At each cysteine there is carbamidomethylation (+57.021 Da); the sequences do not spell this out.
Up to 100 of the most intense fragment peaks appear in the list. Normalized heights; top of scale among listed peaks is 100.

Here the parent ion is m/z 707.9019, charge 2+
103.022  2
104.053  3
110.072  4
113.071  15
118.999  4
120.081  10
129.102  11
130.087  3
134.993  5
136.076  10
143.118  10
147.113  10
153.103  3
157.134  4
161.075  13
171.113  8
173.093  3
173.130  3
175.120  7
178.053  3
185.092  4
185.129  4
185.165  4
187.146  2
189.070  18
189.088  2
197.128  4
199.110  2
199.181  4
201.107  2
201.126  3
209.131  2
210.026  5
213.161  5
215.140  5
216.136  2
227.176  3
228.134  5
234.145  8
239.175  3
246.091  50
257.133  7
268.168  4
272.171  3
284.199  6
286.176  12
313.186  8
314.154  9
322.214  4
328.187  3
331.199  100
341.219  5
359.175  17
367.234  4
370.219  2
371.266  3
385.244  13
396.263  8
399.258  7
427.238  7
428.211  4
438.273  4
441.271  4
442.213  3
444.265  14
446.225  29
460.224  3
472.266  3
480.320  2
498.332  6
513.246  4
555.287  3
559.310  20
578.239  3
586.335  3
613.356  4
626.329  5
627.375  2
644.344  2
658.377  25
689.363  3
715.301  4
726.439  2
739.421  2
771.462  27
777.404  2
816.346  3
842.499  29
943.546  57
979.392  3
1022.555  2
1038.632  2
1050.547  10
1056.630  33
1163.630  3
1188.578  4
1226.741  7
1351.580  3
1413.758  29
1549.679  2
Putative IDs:
  GMGLLTAIVIDPSK, probability 99%
Modifications: none | Elemental formula: C63H111N15O19S | Monoisotopic mass: 1413.7901 Da | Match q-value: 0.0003 | Protein's organism: Saccharomyces cerevisiae | Residues whose order the peaks leave open: G1-M2
Fragment annotation: 104.05 [Imm-M] | 129.10 [y1-H2O] | 130.09 [y1-NH3] | 143.12 [GL-CO internal] | 147.11 [y1] | 157.13 [AI-CO internal] | 161.08 [a2] | 171.11 [GL internal] | 173.09 [TA internal] | 185.09 [PS internal] | 185.13 [AI internal] | 185.17 [IV-CO internal] | 187.15 [LT-CO internal] | 189.07 [b2] | 197.13 [LT-H2O internal] | 199.18 [LL-CO internal] | 213.16 [IV internal] | 215.14 [LT internal] | 216.14 [y2-H2O] | 227.18 [LL internal] | 234.15 [y2] | 246.09 [b3] | 268.17 [LTA-H2O internal] | 284.20 [GLL internal] | 286.18 [LTA internal] | 313.19 [y3-H2O] | 328.19 [VID internal] | 331.20 [y3] | 359.18 [b4] | 385.24 [GLLT internal] | 399.26 [LLTA internal] | 428.21 [y4-H2O] | 441.27 [IVID internal] | 446.23 [y4] | 559.31 [y5] | 626.33 [b7-H2O] | 644.34 [b7] | 658.38 [y6] | 739.42 [b8-H2O] | 771.46 [y7] | 842.50 [y8] | 943.55 [y9] | 1056.63 [y10] | 1226.74 [y12]

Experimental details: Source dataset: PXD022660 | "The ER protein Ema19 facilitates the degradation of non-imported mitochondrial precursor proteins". The study's record names Chlamydomonas reinhardtii and Saccharomyces cerevisiae. Sample conditions: material: cell lysate; medium: full medium with 2% glucose; extract: GFP-Trap co-immunoprecipitation, on-bead tryptic digest. Proteolysis was carried out with trypsin. MS/MS acquired on Q Exactive HF. Multiply charged fragments may be listed at their singly charged m/z, since the data were charge-deconvoluted.